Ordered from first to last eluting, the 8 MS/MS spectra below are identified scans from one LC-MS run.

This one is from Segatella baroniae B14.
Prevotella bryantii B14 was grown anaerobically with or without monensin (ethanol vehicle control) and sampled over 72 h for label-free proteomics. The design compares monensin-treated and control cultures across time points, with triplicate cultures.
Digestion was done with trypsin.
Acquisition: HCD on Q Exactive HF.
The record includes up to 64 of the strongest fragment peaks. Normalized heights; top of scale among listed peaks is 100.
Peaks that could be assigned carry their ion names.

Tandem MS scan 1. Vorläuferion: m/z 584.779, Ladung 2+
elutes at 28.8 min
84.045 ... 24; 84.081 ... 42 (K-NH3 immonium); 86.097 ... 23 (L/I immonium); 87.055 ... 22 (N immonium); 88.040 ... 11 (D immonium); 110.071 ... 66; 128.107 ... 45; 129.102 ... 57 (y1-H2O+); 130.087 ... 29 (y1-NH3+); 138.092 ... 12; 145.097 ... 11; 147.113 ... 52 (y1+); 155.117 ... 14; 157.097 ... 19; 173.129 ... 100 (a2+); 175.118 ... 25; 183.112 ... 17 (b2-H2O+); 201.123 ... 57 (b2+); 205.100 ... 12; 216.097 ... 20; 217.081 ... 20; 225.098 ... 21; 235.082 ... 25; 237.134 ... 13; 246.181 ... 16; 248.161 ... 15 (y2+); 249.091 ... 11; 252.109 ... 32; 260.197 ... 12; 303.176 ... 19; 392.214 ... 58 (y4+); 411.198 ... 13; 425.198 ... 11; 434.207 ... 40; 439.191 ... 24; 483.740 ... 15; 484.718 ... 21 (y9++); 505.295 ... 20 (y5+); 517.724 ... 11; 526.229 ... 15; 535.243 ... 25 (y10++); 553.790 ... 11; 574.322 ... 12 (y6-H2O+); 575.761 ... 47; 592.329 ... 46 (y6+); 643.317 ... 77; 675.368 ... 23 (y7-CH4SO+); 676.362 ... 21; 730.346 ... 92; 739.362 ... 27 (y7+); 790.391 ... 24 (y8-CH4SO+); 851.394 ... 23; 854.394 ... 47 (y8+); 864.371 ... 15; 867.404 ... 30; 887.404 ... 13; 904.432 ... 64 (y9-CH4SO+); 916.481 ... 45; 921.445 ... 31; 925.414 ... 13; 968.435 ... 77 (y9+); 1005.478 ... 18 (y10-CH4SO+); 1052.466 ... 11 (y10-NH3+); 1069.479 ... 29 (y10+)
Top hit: VTNDM[Oxidation]SLGSTK
Confidence: 0.99
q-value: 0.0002
Observed mass: 1167.543 Da

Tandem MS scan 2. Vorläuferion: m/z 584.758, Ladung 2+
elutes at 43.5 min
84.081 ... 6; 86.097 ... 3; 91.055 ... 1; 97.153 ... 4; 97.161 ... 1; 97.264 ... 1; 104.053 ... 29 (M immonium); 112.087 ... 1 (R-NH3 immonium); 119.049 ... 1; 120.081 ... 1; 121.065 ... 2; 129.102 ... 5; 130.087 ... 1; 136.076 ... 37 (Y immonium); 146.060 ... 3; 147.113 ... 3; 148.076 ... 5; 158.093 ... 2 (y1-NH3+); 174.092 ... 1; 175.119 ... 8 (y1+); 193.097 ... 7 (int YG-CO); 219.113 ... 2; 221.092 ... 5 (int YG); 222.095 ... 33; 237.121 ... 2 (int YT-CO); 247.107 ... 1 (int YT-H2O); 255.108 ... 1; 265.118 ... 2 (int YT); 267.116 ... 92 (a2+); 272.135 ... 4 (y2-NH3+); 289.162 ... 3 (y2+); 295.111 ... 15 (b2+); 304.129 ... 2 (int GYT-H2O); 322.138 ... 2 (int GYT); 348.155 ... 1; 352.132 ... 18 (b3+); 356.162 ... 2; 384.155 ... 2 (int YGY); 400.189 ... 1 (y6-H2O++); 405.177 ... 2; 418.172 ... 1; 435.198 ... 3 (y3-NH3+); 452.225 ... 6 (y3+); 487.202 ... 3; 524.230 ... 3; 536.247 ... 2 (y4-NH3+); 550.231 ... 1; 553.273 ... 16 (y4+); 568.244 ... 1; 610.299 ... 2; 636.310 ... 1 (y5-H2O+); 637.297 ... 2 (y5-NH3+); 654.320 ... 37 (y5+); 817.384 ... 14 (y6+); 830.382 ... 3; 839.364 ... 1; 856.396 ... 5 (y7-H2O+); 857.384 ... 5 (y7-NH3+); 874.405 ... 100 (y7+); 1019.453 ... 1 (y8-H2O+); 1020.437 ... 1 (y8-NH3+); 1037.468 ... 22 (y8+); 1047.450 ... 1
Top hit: MYGYTTYNR
Confidence: 0.99
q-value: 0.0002
Observed mass: 1167.501 Da

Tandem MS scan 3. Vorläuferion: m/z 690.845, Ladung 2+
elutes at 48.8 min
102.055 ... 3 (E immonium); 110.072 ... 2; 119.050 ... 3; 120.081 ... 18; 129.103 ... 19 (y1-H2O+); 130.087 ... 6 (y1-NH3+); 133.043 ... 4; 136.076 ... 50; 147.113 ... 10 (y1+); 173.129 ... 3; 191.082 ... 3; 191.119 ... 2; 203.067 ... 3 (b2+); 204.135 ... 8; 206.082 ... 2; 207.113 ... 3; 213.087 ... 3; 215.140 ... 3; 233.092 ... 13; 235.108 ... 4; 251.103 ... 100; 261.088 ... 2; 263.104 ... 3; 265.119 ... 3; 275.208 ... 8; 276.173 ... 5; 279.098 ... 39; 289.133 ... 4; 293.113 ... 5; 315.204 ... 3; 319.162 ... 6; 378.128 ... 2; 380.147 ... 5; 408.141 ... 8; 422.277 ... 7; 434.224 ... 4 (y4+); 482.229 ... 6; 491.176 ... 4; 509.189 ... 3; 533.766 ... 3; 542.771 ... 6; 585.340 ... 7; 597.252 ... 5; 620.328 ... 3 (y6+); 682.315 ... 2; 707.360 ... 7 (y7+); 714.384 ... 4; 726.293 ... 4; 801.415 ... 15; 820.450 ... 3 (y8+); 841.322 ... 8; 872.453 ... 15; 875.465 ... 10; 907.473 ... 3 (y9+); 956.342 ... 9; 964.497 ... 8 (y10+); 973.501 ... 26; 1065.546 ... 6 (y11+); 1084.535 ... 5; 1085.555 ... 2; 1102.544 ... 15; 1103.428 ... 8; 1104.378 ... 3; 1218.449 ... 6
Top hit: SDLTGSISSVGTEK
Confidence: 0.90
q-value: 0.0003
Observed mass: 1379.675 Da
Looks chimeric with: DYETASEYFKK [z=2] - y2+ (275.208) | b2+ (279.098) | b3+ (408.141) | y3+ (422.277) | b4+ (509.189) | y4+ (585.340) | y5+ (714.384) | y6+ (801.415) | y7+ (872.453) | y8+ (973.501) | y9+ (1102.544)

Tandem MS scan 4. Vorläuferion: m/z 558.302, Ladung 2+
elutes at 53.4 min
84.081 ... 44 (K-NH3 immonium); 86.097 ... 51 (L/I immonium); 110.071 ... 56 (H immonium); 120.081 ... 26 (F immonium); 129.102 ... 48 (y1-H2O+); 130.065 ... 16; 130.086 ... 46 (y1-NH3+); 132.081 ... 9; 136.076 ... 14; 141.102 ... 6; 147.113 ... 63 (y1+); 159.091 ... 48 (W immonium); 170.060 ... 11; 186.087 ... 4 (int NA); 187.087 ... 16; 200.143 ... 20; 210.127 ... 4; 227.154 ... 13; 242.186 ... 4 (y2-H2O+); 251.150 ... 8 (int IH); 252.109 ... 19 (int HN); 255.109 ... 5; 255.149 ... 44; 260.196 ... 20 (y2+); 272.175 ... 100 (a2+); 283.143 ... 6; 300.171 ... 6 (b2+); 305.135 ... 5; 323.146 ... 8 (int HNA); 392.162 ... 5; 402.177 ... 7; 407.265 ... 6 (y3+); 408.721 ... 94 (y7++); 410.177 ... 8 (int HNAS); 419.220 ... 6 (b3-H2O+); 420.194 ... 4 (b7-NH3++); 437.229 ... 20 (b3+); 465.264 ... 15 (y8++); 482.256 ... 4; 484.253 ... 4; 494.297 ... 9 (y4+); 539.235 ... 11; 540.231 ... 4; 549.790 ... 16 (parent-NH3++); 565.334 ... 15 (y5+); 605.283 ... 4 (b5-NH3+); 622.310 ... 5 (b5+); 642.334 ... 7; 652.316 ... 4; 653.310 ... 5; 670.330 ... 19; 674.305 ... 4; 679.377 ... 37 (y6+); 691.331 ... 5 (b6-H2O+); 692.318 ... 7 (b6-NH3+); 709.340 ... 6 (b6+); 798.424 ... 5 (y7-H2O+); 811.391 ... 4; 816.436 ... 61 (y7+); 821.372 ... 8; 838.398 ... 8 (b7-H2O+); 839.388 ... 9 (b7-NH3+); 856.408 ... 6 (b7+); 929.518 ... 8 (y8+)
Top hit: WIHNASFLK
Confidence: 0.99
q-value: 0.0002
Observed mass: 1114.589 Da

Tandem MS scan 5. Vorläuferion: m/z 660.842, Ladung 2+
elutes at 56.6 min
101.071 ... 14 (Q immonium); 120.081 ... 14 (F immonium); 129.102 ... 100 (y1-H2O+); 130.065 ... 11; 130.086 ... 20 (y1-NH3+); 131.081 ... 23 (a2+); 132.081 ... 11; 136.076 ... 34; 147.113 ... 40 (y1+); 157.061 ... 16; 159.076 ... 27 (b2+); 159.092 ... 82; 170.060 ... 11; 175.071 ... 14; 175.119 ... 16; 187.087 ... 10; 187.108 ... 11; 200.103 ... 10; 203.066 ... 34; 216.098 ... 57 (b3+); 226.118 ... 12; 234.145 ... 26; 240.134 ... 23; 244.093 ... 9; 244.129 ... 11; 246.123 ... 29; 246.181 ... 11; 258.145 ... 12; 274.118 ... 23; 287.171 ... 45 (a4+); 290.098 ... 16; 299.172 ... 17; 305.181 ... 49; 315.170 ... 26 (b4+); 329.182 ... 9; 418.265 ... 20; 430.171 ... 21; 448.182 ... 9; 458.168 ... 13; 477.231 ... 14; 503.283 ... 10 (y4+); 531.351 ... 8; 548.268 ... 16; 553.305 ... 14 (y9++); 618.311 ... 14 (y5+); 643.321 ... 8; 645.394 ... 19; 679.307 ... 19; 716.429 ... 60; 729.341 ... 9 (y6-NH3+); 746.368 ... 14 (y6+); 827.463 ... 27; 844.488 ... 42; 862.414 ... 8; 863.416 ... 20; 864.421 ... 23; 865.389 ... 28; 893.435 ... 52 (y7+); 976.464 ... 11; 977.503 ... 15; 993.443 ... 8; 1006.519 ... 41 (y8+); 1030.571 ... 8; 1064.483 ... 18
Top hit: SAGVIFQDENLK
Confidence: 0.99
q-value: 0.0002
Observed mass: 1319.669 Da
Looks chimeric with: SDSWQANLIASK [z=2] - b2+ (203.066) | y2+ (234.145) | b3+ (290.098) | y3+ (305.181) | y4+ (418.265) | y5+ (531.351) | y6+ (645.394) | y7+ (716.429) | y8+ (844.488) | y9+ (1030.571)

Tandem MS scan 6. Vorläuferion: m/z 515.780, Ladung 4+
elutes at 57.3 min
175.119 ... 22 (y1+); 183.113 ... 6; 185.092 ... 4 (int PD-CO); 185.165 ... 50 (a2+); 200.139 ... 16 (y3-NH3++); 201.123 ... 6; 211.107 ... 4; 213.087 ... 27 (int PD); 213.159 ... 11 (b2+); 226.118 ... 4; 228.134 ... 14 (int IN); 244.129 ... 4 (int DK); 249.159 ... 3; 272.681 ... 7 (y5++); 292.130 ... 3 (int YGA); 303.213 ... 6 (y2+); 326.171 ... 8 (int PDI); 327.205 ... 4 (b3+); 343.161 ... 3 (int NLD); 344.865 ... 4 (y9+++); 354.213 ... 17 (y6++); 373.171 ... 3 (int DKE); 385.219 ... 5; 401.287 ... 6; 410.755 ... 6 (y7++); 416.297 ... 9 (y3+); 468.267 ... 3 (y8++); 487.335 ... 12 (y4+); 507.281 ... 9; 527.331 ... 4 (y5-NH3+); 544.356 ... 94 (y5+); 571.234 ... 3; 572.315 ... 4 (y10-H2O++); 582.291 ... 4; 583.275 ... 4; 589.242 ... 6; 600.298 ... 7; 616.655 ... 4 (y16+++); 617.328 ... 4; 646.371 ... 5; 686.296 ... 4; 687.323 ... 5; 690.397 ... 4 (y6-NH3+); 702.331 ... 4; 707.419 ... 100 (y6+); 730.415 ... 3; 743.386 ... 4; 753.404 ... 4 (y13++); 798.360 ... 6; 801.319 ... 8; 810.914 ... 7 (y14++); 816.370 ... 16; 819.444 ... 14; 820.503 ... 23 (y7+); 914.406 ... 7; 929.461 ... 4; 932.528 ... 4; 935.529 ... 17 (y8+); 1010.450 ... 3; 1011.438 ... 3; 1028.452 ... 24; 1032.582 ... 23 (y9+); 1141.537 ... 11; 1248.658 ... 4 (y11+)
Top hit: VINLDKESEPDIYGAIKR
Confidence: 0.99
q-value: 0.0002
Observed mass: 2059.091 Da

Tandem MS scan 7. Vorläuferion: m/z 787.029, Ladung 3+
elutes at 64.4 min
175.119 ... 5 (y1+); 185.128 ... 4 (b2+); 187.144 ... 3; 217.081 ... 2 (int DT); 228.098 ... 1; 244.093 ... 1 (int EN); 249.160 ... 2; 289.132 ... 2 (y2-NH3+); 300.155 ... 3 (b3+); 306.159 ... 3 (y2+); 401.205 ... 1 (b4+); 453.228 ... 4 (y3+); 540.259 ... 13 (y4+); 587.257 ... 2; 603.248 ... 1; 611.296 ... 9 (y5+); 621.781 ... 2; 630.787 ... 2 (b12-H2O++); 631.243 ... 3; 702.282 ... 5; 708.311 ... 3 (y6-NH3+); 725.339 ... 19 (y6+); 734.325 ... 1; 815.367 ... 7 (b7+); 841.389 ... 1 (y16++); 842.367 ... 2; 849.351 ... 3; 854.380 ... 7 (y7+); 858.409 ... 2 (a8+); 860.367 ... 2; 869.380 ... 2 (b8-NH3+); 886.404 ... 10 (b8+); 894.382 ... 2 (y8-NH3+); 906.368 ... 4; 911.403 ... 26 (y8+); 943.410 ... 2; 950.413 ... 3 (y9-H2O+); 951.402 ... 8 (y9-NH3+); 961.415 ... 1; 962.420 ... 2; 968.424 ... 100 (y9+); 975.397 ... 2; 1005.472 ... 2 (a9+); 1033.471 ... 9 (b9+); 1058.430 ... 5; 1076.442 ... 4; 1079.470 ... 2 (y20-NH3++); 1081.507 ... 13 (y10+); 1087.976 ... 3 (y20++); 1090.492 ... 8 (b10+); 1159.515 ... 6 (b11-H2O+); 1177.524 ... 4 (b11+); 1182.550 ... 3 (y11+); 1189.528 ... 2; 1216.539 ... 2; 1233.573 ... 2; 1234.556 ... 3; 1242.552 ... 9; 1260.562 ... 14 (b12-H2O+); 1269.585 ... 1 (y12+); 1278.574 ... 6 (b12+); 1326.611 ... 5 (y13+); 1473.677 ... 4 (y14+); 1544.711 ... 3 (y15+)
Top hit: ALDTYNHAFGSTIGGENASFMR
Confidence: 0.99
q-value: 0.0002
Observed mass: 2358.065 Da

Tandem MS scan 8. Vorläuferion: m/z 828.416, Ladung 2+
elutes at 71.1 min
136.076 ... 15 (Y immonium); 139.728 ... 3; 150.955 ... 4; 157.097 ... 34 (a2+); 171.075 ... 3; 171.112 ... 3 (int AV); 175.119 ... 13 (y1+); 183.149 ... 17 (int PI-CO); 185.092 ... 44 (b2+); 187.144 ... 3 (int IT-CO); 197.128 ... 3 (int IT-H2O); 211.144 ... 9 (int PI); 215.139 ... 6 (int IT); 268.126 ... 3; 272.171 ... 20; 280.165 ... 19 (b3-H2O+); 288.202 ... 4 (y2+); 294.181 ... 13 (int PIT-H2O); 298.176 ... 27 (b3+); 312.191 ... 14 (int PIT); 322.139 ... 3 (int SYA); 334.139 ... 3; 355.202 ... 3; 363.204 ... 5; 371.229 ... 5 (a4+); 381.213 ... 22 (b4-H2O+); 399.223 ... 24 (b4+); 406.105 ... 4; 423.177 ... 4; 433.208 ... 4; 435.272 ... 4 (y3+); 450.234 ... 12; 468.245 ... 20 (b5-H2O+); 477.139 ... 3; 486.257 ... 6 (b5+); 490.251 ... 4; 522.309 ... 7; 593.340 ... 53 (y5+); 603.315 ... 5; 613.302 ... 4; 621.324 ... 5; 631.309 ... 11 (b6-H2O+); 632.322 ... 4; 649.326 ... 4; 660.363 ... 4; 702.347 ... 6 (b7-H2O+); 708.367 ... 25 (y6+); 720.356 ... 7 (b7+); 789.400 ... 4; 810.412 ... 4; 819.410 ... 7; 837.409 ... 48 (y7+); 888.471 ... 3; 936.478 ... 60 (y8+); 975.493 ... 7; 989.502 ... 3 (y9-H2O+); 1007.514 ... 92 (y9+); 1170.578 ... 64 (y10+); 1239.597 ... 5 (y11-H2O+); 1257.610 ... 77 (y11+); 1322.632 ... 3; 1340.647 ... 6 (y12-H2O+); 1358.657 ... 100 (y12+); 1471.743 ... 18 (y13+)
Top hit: SPITSYAVEDASFLR
Confidence: 0.99
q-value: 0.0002
Observed mass: 1654.817 Da